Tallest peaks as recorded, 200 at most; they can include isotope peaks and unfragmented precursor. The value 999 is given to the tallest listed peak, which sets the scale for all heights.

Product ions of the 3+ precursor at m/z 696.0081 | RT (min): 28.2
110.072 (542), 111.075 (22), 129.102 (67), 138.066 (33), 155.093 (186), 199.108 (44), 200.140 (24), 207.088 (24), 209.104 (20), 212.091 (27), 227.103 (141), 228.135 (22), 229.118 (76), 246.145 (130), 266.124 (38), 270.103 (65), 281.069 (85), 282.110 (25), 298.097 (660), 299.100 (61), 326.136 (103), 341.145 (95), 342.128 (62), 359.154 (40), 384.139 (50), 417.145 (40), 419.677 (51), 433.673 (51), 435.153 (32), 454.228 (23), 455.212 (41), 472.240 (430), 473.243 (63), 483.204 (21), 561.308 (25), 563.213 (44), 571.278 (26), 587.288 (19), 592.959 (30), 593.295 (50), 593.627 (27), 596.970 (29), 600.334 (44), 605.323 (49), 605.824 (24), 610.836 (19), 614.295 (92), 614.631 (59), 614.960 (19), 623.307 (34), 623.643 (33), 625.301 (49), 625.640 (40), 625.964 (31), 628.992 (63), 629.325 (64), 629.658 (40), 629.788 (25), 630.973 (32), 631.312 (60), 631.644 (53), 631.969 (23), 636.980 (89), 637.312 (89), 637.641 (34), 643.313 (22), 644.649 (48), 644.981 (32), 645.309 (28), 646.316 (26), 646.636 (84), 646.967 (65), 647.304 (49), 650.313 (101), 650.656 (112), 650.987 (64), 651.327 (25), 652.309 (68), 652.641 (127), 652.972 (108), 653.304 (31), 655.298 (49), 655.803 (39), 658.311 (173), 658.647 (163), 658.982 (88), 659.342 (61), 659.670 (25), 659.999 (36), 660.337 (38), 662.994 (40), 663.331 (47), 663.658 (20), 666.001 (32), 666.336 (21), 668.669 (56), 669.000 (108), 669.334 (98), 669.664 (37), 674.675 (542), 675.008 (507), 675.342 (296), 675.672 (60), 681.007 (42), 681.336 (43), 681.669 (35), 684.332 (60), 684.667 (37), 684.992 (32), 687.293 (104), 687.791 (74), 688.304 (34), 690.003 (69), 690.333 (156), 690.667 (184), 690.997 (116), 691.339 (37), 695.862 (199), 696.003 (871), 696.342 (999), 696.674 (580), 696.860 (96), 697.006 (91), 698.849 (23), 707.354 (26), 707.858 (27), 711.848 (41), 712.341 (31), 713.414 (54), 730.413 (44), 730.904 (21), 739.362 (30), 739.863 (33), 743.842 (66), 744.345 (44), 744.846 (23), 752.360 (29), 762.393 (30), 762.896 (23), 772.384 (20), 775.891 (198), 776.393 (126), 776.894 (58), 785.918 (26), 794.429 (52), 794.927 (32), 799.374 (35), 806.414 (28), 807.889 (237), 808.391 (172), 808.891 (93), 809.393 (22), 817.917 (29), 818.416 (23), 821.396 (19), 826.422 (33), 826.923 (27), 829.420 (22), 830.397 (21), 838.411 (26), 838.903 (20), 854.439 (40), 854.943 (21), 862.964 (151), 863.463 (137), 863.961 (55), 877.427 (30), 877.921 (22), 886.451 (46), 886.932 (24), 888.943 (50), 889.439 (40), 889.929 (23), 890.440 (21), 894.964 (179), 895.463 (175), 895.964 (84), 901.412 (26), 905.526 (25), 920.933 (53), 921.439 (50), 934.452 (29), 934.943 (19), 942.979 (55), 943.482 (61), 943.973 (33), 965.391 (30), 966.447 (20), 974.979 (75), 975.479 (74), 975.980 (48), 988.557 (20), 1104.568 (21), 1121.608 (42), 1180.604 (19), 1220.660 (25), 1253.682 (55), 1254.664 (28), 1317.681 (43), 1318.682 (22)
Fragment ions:
246.15,y2 +NL
472.24,y4 +PE
600.33,y5 +K
713.41,y6 +L
1121.61,y9 +HRD
561.31,y9²⁺
1220.66,y10 +V
610.84,y10²⁺
762.39,y13²⁺ +M[+15.9949]GV
826.42,y14²⁺ +Q
894.96,y15²⁺ +H
974.98,y16²⁺ +C[+57.0215]
298.10,b2 +HC[+57.0215]
435.15,b3 +H
563.21,b4 +Q
282.11,b4²⁺
384.14,b6²⁺ +M[+15.9949]G
433.67,b7²⁺ +V
965.39,b8 +V
483.20,b8²⁺
629.79,b10²⁺ +HR
687.29,b11²⁺ +D
743.84,b12²⁺ +L
807.89,b13²⁺ +K
920.93,b15²⁺ +PE
228.14,y2-H2O
229.12,y2-NH3
454.23,y4-H2O
455.21,y4-NH3
1104.57,y9-NH3
794.43,y14-CH4SO²⁺
817.92,y14-NH3²⁺
862.96,y15-CH4SO²⁺
886.45,y15-NH3²⁺
942.98,y16-CH4SO²⁺
966.45,y16-NH3²⁺
417.15,b3-H2O
901.41,b8-CH4SO
799.37,b13-NH3²⁺
270.10,a2
674.68,parent-CH4SO³⁺
690.00,parent-H2O³⁺
690.33,parent-NH3³⁺
696.00,parent³⁺
199.11,int(PE-CO)
227.10,int(PE)
266.12,int(HQ)
341.15,int(PEN)
110.07,immonium H
111.08,immonium H isotope
299.10,b2 isotope
473.24,y4 isotope
675.01,parent-CH4SO³⁺ isotope
675.34,parent-CH4SO³⁺ 2nd isotope
675.67,parent-CH4SO³⁺ 3rd isotope
687.79,b11²⁺ isotope
690.67,parent-NH3³⁺ isotope
691.00,parent-NH3³⁺ 2nd isotope
696.34,parent³⁺ isotope
696.67,parent³⁺ 2nd isotope
697.01,parent³⁺ 3rd isotope
744.35,b12²⁺ isotope
744.85,b12²⁺ 2nd isotope
762.90,y13²⁺ isotope
794.93,y14-CH4SO²⁺ isotope
808.39,b13²⁺ isotope
808.89,b13²⁺ 2nd isotope
809.39,b13²⁺ 3rd isotope
818.42,y14-NH3²⁺ isotope
826.92,y14²⁺ isotope
863.46,y15-CH4SO²⁺ isotope
863.96,y15-CH4SO²⁺ 2nd isotope
895.46,y15²⁺ isotope
895.96,y15²⁺ 2nd isotope
921.44,b15²⁺ isotope
943.48,y16-CH4SO²⁺ isotope
975.48,y16²⁺ isotope
975.98,y16²⁺ 2nd isotope
Sequences that fit:
1) HC[+57.0215]HQM[+15.9949]GVVHRDLKPENL, probability 0.99
Elemental formula: C87H140N30O26S2
Calculated mass: 2084.9996 Da
Explained intensity: 62%
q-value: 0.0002
Order not shown by the fragments: M5-G6, H9-R10, P14-E15, N16-L17

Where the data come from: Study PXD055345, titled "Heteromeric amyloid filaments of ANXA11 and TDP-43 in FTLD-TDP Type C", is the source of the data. The biological material was derived from Homo sapiens. Sample conditions: material: prefrontal cortex, sarkosyl-insoluble filament extract; clinical group: FTLD-TDP type C; extract: sarkosyl-insoluble, chymotrypsin digest; fraction: 3. The digest was prepared with chymotrypsin. The peptide ions were fragmented by HCD; the mass spectrometer was Q Exactive Plus.